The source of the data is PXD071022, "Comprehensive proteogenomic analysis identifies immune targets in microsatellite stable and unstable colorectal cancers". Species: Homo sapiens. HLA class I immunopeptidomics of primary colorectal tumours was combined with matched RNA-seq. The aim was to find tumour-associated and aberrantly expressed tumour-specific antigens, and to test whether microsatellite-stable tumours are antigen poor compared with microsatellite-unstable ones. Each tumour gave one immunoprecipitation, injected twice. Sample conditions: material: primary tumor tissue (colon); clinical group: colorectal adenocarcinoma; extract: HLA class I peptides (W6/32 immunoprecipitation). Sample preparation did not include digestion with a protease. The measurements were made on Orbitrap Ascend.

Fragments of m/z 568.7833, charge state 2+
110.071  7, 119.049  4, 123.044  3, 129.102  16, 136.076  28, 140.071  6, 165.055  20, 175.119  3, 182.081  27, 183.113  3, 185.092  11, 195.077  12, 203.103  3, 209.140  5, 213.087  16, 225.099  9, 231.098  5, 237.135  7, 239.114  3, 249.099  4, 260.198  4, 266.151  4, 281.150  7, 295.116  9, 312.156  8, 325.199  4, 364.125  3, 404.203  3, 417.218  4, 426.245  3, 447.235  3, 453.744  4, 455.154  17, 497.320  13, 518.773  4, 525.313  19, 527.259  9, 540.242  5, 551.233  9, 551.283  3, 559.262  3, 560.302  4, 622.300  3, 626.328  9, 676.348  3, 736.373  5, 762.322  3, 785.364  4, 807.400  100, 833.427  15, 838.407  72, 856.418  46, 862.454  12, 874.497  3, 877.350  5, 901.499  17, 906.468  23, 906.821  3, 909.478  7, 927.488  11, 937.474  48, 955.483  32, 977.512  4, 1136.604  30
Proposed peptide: ETVPRSGEVY
Posterior probability: 90%
Modified residues: none
Elemental formula: C49H77N13O18
Monoisotopic mass: 1135.5510 Da
Bonds covered: 4 of 9
Measured neutral mass: 1135.552 Da
Order not fixed by the main ion series: E1-T2, P4-E8
Interpreted peaks: y1 (182.081), y2 (281.150), y7 (807.400), y7++ (404.203), y8 (906.468), b2 (231.098), b8 (856.418), b9 (955.483), b2-H2O (213.087), b3-H2O (312.156), b8-H2O (838.407), b9-H2O (937.474), a2 (203.103), a9 (927.488), internal PRSGE (527.259), internal PRSGEV (626.328), Imm-Y (136.076)